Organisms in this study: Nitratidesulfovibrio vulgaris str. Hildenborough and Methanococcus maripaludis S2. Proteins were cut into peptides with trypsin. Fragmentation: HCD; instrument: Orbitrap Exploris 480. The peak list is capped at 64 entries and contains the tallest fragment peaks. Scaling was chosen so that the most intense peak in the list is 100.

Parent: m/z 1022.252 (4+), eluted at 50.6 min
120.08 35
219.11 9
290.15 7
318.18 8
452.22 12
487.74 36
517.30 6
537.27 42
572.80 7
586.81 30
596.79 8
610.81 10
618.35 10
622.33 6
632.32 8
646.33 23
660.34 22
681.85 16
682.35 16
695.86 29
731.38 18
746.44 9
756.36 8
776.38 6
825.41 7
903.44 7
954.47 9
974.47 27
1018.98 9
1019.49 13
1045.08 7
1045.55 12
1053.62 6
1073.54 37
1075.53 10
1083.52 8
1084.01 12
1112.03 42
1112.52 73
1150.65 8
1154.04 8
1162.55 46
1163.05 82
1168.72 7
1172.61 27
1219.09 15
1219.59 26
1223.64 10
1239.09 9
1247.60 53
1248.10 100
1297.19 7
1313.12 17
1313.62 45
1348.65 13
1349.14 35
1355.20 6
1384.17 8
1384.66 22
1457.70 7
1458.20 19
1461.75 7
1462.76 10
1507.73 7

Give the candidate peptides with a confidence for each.
VRGEGEQFAVVFAAMGITGEESNYFMDEFKKTGALEK
Reliability: high

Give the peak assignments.
y5+	517.30
y6+	618.35
y7+	746.44
y10+	1150.65
y16++	954.47
y17++	1018.98
y18++	1083.52
y19++	1112.03
y20++	1162.55
y21++	1219.09
y22++	1247.60
y23++	1313.12
y24++	1348.65
y25++	1384.17
y26++	1457.70
b7+	756.36
b8+	903.44
b8++	452.22
b9+	974.47
b9++	487.74
b10+	1073.54
b10++	537.27
b11+	1172.61
b11++	586.81
b12++	660.34
b13++	695.86
b14+	1461.75
b14++	731.38
b16++	825.41
y20-NH3++	1154.04
y22-NH3++	1239.09
b2-NH3++	120.08
FA internal	219.11
FAA internal	290.15
FAV internal	318.18
y17++ iso1	1019.49
y20++ iso1	1163.05
y21++ iso1	1219.59
y22++ iso1	1248.10
y23++ iso1	1313.62
y24++ iso1	1349.14
y25++ iso1	1384.66
y26++ iso1	1458.20
b14+ iso1	1462.76

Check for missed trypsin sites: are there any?
Cleavage was missed after R2, K30 and K31, for a total of 3.

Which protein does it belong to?
A-type ATP synthase subunit B (atpB, Q6LYE6, Methanococcus maripaludis), residues 175 to 211.

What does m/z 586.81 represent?
At m/z 586.81: b11++, corresponding to the first 11 residues (VRGEGEQFAVV), charge 2+.

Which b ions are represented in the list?
b7, b8, b9, b10, b11, b12, b13, b14 and b16.